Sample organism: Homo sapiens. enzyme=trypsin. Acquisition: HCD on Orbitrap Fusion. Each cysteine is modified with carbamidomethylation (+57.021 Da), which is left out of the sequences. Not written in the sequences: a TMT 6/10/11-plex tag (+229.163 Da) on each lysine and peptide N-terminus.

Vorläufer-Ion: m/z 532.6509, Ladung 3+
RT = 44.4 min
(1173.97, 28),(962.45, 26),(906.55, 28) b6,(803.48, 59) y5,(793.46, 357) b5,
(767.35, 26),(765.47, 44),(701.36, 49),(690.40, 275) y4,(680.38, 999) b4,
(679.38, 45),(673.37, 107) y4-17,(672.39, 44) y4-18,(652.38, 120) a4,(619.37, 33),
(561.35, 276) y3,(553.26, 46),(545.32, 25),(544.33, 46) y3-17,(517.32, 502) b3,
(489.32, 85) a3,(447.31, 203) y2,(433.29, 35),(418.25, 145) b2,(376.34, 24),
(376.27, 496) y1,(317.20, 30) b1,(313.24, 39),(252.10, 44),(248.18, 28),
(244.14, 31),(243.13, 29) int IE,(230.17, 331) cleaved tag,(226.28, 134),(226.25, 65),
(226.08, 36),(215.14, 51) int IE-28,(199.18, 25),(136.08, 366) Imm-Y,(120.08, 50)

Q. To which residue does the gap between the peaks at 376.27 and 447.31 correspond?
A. It works out to 71.04, which fits alanine (A) (residue mass 71.04).

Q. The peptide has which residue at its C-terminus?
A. The residue is lysine (K).

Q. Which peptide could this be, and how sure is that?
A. STVYIIENAK (prob. 99%)